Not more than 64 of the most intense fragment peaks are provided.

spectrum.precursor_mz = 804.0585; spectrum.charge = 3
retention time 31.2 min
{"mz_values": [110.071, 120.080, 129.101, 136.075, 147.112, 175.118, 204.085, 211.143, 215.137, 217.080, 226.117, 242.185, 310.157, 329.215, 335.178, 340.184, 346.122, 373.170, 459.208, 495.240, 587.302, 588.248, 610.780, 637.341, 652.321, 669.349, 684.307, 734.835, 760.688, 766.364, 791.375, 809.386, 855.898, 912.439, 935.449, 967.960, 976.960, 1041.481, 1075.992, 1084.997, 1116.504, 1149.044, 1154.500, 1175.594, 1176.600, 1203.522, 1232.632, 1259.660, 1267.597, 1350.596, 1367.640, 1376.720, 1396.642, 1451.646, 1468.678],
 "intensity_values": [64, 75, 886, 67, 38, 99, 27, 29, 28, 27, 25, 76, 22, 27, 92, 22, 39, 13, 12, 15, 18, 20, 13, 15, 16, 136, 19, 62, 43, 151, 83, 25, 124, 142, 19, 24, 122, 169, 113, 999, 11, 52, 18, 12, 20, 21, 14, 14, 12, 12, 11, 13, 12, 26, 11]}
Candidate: IKSEEIEITFSYWDGSGHRR
Confidence: 99%
Molecular formula: C107H160N30O34
Mass error: -7.3 ppm
Explained intensity: 68%
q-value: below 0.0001
Protein match: Protein FAM50A (FAM50A, Q14320)
Position in protein: 194-213
Species: Homo sapiens
Fragment ions:
1084.997: y18(2+)
1041.481: y17(2+)
766.364: y7-H2O
912.439: y15(2+)
669.349: y6
855.898: y14(2+)
976.960: y16(2+)
1075.992: y18-H2O(2+)
175.118: y1
335.178: y6(2+)
791.375: y13(2+)
242.185: b2
120.080: imm F
136.075: imm Y
110.071: imm H
734.835: y12(2+)
1149.044: y19(2+)
346.122: int SEE
215.137: int IT
217.080: int SE
329.215: b3
1451.646: y12-NH3
967.960: y16-H2O(2+)
1203.522: y10-NH3
684.307: y11(2+)
587.302: b5
652.321: y6-NH3
610.780: y10(2+)
459.208: int SEEI
1350.596: y11-NH3

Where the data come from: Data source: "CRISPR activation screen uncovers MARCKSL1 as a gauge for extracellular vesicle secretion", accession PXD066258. The analysed material came from Homo sapiens. Protein cleavage by trypsin. Fragmentation by HCD.